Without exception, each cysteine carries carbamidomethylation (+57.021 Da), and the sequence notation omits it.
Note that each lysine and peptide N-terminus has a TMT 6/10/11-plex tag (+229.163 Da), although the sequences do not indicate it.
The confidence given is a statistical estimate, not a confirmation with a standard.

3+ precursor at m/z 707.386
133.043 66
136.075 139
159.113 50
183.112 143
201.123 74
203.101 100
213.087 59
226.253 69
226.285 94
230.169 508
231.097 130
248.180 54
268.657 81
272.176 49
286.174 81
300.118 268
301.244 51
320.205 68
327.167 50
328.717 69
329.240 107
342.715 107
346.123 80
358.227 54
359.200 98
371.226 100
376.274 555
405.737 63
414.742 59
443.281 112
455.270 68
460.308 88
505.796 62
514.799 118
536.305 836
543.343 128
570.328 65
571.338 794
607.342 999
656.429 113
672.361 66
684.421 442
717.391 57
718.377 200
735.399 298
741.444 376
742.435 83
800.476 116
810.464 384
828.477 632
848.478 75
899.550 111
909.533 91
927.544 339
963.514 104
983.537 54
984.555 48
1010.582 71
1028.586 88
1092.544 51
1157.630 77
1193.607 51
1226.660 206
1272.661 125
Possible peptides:
1. VNQIGSVTES(+27.99)LQACK 60%
2. VNQIGSVTES(+27.99)IQACK 25%
The sequence fits with Ile and with Leu.
Neutral mass: 2119.136 Da
Ion assignments (best match):
133.043 66 C(cam) immonium
136.075 139 none
159.113 50 none
183.112 143 int VT-H2O
201.123 74 int VT
203.101 100 int TE-CO
213.087 59 int TE-H2O
226.253 69 none
226.285 94 none
230.169 508 intact tag
231.097 130 int TE
248.180 54 none
268.657 81 y2++
272.176 49 none
286.174 81 none
300.118 268 none
301.244 51 a1+
320.205 68 none
327.167 50 none
328.717 69 none
329.240 107 b1+
342.715 107 none
346.123 80 int TES(+27.99)
358.227 54 none
359.200 98 none
371.226 100 none
376.274 555 y1+
405.737 63 none
414.742 59 none
443.281 112 b2+
455.270 68 none
460.308 88 none
505.796 62 none
514.799 118 none
536.305 836 y2+
543.343 128 a3+
570.328 65 none
571.338 794 b3+
607.342 999 y3+
656.429 113 a4+
672.361 66 none
684.421 442 b4+
717.391 57 y4-H2O+
718.377 200 y4-NH3+
735.399 298 y4+
741.444 376 b5+
742.435 83 none
800.476 116 a6+
810.464 384 b6-H2O+
828.477 632 b6+
848.478 75 y5+
899.550 111 a7+
909.533 91 b7-H2O+
927.544 339 b7+
963.514 104 y6+
983.537 54 none
984.555 48 none
1010.582 71 b8-H2O+
1028.586 88 b8+
1092.544 51 y7+
1157.630 77 b9+
1193.607 51 y8+
1226.660 206 none
1272.661 125 b10+

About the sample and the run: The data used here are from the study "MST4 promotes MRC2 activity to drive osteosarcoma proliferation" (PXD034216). The sample derives from Homo sapiens. Recorded for this sample: strain: SaOS-2; material: osteosarcoma cells; tmt mix: MST4 overexpression and empty vector control, three replicates each. Protein cleavage by trypsin. For these measurements the instrument was Orbitrap Fusion and fragmentation was done by HCD.